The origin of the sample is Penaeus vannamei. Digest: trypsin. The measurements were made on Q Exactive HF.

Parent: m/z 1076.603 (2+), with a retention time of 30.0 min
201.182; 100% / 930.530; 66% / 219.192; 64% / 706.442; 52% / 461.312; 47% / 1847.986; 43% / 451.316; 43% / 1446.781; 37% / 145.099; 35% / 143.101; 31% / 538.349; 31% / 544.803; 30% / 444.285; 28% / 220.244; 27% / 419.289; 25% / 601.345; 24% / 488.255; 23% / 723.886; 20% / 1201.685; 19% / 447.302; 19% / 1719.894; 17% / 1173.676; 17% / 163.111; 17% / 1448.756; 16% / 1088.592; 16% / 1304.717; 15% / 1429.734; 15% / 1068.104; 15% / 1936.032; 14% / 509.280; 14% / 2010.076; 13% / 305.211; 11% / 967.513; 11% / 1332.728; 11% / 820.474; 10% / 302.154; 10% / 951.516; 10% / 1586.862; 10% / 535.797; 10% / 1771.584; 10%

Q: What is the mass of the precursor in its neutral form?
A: (m/z − 1.00728) × 2 = 2151.191 Da.

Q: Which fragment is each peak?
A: 451.316 [y1 +K[iTRAQ8plex]] | 538.349 [y2 +S] | 706.442 [y4 +PA] | 820.474 [y5 +N] | 951.516 [y6 +M] | 461.312 [b1 +[iTRAQ8plex]-R] | 930.530 [b6] | 509.280 [b7^2 +S] | 1088.592 [b8 +A] | 544.803 [b8^2] | 1201.685 [b9 +I] | 601.345 [b9^2] | 1332.728 [b10 +M] | 1446.781 [b11 +N] | 723.886 [b11^2] | 535.797 [b8-18^2] | 1429.734 [b11-17] | 1068.104 [precursor-17^2] | 305.211 [tag ion]

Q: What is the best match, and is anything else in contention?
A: [iTRAQ8plex]-RPISGDSAIMNPASK[iTRAQ8plex], probability 0.99

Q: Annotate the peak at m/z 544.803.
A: mz=544.803; ion=b8^2; description=the first 8 residues (RPISGDSA), charge 2+

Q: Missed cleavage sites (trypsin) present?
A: No site was missed.